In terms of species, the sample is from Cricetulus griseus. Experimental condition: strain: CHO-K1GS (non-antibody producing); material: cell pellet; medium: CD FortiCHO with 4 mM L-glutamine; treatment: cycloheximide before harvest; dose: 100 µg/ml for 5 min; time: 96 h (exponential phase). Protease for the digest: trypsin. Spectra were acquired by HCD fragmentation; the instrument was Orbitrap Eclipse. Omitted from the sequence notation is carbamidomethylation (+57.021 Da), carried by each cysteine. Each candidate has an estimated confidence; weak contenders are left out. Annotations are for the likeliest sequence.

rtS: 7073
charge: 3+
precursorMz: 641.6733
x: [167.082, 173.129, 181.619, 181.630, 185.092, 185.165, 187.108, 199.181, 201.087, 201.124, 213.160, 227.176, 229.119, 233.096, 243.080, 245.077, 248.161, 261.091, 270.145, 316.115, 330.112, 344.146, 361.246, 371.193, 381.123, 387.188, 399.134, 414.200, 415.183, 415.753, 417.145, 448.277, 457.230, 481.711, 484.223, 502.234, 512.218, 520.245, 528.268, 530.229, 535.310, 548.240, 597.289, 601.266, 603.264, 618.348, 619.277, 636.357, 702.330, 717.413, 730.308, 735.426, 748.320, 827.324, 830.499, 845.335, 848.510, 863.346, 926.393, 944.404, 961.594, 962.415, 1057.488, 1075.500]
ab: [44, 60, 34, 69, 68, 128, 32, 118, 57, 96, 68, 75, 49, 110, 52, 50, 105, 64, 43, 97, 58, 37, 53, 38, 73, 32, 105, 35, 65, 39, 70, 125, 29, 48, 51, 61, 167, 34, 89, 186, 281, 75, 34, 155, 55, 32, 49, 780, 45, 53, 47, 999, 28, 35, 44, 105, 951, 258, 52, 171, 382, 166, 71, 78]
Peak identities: 248.161 y(2) | 361.246 y(3) | 448.277 y(4) | 535.310 y(5) | 636.357 y(6) | 735.426 y(7) | 848.510 y(8) | 961.594 y(9) | 261.091 b(2) | 548.240 b(5) | 619.277 b(6) | 748.320 b(7) | 863.346 b(8) | 962.415 b(9) | 1075.500 b(10) | 618.348 y(6)-H2O | 717.413 y(7)-H2O | 830.499 y(8)-H2O | 415.753 y(8)-H2O²⁺ | 243.080 b(2)-H2O | 330.112 b(3)-H2O | 417.145 b(4)-H2O | 530.229 b(5)-H2O | 601.266 b(6)-H2O | 730.308 b(7)-H2O | 845.335 b(8)-H2O | 944.404 b(9)-H2O | 1057.488 b(10)-H2O | 233.096 a(2) | 520.245 a(5) | 173.129 internal SI-CO | 185.165 internal VI-CO | 199.181 internal II-CO | 201.087 internal AE | 201.124 internal SI | 213.160 internal VI | 227.176 internal II | 245.077 internal ED | 316.115 internal AED | 344.146 internal EDV | 415.183 internal AEDV | 457.230 internal EDVI
Putative peptide: EMSSIAEDVIIVTSSLTK
ID confidence: near certain
Not ruled out: none
PTMs: none | Elemental formula: C82H143N19O31S | Calculated mass: 1921.9918 Da | Mass error: +3.3 ppm | Explained intensity: 84% | Cleavages seen: 13 of 17 | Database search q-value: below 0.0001 | Protein match: Coatomer subunit gamma (Copg1, G3HID3) | Taxon: Cricetulus griseus | Residues the ladder does not order: E1-M2, S3-I5, T17-K18